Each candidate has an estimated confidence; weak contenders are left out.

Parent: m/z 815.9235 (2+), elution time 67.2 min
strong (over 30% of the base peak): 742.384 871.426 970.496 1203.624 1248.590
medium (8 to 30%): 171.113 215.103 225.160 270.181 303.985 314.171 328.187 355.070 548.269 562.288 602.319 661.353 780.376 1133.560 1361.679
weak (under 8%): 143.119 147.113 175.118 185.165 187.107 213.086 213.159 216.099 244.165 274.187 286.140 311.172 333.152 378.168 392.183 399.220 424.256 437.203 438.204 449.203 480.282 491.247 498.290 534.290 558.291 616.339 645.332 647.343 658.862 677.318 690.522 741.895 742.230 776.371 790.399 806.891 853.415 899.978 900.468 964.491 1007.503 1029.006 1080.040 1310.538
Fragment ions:
- 175.12: y1 +R
- 645.33: y6
- 742.38: y7 +P
- 871.43: y8 +E
- 970.50: y9 +V
- 1133.56: y10 +Y
- 1248.59: y11 +D
- 1361.68: y12 +L
- 171.11: b2 +VA
- 270.18: b3 +V
- 498.29: b5 +LD
- 661.35: b6 +Y
- 853.42: y8-18
- 480.28: b5-18
- 143.12: a2
- 185.17: int(VL-28)
- 213.16: int(VL)
- 328.19: int(VLD)
- 378.17: int(DYV)
- 392.18: int(LDY)
- 491.25: int(VLDY)
Sequence: VAVLDYVEPSPQGTR
Match probability: 0.99
Other contenders: none close
Calculated mass: 1629.8362 Da
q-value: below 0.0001
From protein: Thioredoxin reductase 2, mitochondrial (TXNRD2, Q9N2I8)
Protein positions: 53-67
Taxon: Bos taurus
Neutral mass: 1629.832 Da
Stretches of unproven order: V1-A2, S10-T14

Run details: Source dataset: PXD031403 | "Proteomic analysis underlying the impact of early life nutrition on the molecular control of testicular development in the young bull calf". This one is from Bos taurus. Sample conditions: material: testes parenchyma. Protein digestion was performed with trypsin. Peptides were fragmented with HCD and the spectra were recorded on Q Exactive.